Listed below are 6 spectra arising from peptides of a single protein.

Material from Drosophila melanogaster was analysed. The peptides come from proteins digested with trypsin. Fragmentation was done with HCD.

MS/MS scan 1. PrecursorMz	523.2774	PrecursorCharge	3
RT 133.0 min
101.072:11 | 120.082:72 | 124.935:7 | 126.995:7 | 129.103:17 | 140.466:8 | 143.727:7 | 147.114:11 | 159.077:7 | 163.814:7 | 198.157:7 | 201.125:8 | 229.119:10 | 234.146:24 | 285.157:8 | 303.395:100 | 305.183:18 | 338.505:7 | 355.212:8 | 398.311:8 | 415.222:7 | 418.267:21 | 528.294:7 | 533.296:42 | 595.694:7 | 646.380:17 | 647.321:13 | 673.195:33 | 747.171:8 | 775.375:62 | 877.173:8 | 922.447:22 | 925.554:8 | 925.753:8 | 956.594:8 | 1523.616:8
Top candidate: GALRFDDFLDLASK [0.99]
What each peak is:
101.07,a2
120.08,immonium F
129.10,y1-H2O
147.11,y1
159.08,int(AS)
201.13,y4-NH3++
229.12,int(LD)
234.15,y2
305.18,y3
418.27,y4
528.29,b5-NH3
533.30,y5
646.38,y6
775.38,b7
922.45,b8

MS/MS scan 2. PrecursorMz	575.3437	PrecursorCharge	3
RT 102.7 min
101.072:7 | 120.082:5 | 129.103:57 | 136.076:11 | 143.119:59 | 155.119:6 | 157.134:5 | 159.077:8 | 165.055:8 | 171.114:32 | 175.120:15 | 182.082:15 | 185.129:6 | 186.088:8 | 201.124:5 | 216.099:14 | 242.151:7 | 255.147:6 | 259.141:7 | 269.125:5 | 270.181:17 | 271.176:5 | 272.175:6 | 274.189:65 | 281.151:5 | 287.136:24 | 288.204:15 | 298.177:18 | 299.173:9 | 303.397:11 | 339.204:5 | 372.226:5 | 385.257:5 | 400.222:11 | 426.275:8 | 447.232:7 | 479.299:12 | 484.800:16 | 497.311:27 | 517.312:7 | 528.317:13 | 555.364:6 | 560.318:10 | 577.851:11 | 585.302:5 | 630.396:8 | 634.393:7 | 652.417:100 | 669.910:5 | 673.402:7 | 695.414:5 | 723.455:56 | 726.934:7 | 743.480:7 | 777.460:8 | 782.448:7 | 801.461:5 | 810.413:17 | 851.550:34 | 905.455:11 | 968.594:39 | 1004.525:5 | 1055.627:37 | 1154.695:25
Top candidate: AVTGGAIVSPQLIKDVR [0.99]
What each peak is:
101.07,immonium Q
143.12,a2
171.11,b2
175.12,y1
186.09,int(GGA)
216.10,int(TGG)
242.15,int(GAI)
274.19,y2
287.14,int(TGGA)
299.17,int(GGAI)
339.20,int(PQL)
484.80,y8++
517.31,y4
528.32,y9++
577.85,y10++
630.40,y5
634.39,y11++
669.91,y12++
695.41,int(PQLIKD)
726.93,y14++
743.48,y6
777.46,y15++
968.59,y8
1055.63,y9
1154.70,y10
Likely also present: LRPNDVDIQLLANSR [z=3] - y4 447.23, y5 560.32, y6 673.40, y7 801.46, b7 810.41

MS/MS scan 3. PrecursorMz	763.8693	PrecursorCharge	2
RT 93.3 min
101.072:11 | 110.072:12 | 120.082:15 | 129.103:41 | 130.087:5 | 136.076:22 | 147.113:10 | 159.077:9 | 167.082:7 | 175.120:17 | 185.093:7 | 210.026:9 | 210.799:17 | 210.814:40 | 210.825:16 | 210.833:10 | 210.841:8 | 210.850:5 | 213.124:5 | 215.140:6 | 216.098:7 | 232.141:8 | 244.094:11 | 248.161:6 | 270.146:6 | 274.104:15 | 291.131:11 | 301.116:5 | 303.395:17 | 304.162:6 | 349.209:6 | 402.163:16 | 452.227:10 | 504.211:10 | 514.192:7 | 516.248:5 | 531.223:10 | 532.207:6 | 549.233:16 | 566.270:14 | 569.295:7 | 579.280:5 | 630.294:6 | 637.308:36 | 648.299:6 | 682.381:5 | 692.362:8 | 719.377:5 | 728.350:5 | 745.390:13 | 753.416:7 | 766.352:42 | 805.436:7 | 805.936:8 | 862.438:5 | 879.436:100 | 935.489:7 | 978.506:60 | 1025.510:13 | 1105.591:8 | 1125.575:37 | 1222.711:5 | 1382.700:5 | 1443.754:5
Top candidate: TGDQFVLEANGYGR [0.99]
What each peak is:
101.07,immonium Q
120.08,immonium F
136.08,immonium Y
159.08,b2
175.12,y1
216.10,int(DQ-CO)
232.14,y2
244.09,int(DQ)
274.10,b3
301.12,int(GDQ)
402.16,b4
452.23,y4
531.22,b5-H2O
532.21,b5-NH3
549.23,b5
566.27,y5
630.29,b6-H2O
637.31,y6
648.30,b6
766.35,y7
879.44,y8
978.51,y9
1125.58,y10

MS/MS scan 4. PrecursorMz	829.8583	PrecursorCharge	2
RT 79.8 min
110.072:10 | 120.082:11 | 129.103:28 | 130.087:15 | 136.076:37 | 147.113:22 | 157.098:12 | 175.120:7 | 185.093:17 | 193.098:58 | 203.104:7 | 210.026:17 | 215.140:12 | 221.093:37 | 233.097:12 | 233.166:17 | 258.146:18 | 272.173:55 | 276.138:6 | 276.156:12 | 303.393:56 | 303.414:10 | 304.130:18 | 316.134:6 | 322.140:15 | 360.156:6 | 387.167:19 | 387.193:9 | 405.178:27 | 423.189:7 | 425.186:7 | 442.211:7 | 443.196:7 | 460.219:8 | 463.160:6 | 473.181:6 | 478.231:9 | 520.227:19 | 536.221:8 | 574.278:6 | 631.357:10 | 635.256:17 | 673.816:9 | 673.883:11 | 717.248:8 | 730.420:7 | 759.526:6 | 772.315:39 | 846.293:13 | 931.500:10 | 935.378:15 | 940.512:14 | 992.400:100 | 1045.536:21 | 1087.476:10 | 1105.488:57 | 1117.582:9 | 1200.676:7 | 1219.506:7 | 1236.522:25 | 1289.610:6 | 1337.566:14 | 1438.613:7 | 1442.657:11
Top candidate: GYTTMLGYHDDEEK [0.99]
What each peak is:
110.07,immonium H
129.10,y1-H2O
130.09,y1-NH3
136.08,immonium Y
147.11,y1
185.09,int(TT-H2O)
193.10,a2
203.10,int(TT)
221.09,b2
233.10,int(TM)
258.15,y2-H2O
276.16,y2
304.13,b3-H2O
322.14,b3
387.19,y3-H2O
405.18,b4-H2O
423.19,b4
473.18,int(GYHD)
520.23,y4
536.22,b5-H2O
635.26,y5
772.32,y6
935.38,y7
992.40,y8
1087.48,y9-H2O
1105.49,y9
1219.51,y10-NH3
1236.52,y10
1337.57,y11
1438.61,y12

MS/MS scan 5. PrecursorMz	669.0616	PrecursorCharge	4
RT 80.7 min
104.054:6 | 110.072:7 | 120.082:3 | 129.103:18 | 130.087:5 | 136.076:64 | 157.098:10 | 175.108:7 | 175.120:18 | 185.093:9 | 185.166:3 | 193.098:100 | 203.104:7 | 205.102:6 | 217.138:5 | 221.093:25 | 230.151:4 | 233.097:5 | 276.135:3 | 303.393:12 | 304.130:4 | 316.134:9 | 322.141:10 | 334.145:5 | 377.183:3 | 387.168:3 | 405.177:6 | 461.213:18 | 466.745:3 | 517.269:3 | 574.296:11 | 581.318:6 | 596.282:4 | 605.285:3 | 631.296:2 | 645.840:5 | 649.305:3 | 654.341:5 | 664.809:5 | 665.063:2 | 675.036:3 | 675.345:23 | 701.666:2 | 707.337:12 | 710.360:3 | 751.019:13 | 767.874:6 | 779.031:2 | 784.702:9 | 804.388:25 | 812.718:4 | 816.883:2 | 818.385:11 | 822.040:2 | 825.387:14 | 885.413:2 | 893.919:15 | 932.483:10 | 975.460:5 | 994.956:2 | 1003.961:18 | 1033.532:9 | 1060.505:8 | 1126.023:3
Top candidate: GYTTMLGYHDDEEKTKETIGNDR [0.99]
What each peak is:
104.05,immonium M
110.07,immonium H
136.08,immonium Y
175.11,int(TT-CO)
175.12,y1
185.09,int(TT-H2O)
193.10,a2
203.10,int(TT)
205.10,int(TM-CO)
221.09,b2
230.15,int(KT)
233.10,int(TM)
304.13,b3-H2O
316.13,int(TTM-H2O)
322.14,b3
334.15,int(TTM)
387.17,y3-NH3
405.18,b4-H2O
461.21,y4
466.75,y8++
517.27,y9++
574.30,y5
581.32,y10++
596.28,y15+++
645.84,y11++
649.31,b6-H2O
664.81,p-NH3++++
665.06,p-NH3++++ M+1
675.35,y6
707.34,y18+++
710.36,y12++
751.02,y19+++
767.87,y13++
784.70,y20+++
804.39,y7
816.88,y14-NH3++
818.39,y21+++
825.39,y14++
893.92,y15++
932.48,y8
994.96,y17-H2O++
1003.96,y17++
1033.53,y9
1060.51,y18++
1126.02,y19++

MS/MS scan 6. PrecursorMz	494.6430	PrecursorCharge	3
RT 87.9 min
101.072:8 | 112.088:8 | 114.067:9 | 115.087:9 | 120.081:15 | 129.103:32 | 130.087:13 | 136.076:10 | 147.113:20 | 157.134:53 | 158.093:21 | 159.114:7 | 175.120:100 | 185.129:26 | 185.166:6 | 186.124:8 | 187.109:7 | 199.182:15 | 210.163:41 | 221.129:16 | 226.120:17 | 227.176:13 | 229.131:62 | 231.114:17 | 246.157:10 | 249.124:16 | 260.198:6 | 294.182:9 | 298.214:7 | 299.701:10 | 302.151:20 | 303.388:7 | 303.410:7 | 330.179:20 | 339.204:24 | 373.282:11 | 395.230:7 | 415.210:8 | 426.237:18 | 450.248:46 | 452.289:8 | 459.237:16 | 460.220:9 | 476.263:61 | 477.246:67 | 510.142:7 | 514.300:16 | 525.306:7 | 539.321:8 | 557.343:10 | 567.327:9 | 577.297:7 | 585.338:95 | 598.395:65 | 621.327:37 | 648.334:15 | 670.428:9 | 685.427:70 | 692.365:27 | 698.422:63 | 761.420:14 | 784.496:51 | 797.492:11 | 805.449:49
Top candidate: KAVTGGAIVSPQLIK [0.99]
What each peak is:
101.07,immonium Q
129.10,y1-H2O
130.09,y1-NH3
147.11,y1
260.20,y2
299.70,y5++
339.20,int(PQL)
373.28,y3
426.24,int(SPQL)
452.29,int(PQLI)
514.30,b6
557.34,a7
567.33,b7-H2O
585.34,b7
598.40,y5
670.43,a8
685.43,y6
698.42,b8
784.50,y7
797.49,b9

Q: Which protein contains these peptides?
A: Medium-chain acyl-CoA ligase ACSF2, mitochondrial (Acsf2, Q9VMR6).

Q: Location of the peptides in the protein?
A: GALRFDDFLDLASK (201-214), KAVTGGAIVSPQLIK (349-363), AVTGGAIVSPQLIKDVR (350-366), GYTTMLGYHDDEEK (434-447), GYTTMLGYHDDEEKTKETIGNDR (434-456), TGDQFVLEANGYGR (460-473).

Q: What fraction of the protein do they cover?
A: Together they cover 69 out of 593 residues (12%).